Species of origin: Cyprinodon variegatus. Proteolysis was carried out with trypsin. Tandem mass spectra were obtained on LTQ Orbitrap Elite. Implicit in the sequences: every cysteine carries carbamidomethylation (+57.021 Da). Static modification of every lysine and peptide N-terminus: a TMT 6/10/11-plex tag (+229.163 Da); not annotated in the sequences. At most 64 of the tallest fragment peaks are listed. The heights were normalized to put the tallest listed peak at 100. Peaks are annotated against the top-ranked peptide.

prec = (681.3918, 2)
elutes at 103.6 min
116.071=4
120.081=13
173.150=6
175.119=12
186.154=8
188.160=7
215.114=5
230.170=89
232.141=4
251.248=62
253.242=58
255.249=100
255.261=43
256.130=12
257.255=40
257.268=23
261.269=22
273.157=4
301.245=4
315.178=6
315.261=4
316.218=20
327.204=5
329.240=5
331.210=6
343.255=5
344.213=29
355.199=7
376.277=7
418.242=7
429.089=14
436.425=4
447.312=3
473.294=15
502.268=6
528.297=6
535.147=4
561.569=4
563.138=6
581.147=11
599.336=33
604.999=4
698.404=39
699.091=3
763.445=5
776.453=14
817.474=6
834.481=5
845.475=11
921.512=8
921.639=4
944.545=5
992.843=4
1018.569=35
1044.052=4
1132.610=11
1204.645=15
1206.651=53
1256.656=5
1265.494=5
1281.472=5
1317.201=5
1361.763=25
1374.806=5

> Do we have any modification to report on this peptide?
No, none.

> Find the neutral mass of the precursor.
The neutral mass is 1360.769 Da, from (m/z − 1.00728) × 2.

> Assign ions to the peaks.
175.119 y1 +R | 232.141 y2 +G | 331.210 y3 +V | 418.242 y4 +S | 763.445 y7 +VFV | 834.481 y8 +A | 921.512 y9 +S | 1018.569 y10 +P | 344.213 b1 +N | 528.297 b3 +PS | 599.336 b4 +A | 698.404 b5 +V | 845.475 b6 +F | 944.545 b7 +V | 215.114 y2-NH3 | 316.218 a1 | 817.474 a6 | 256.130 internal PSA | 355.199 internal PSAV | 502.268 internal PSAVF | 120.081 imm(F) | 230.170 tag ion

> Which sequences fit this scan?
NPSAVFVSVGR
Estimated confidence: confident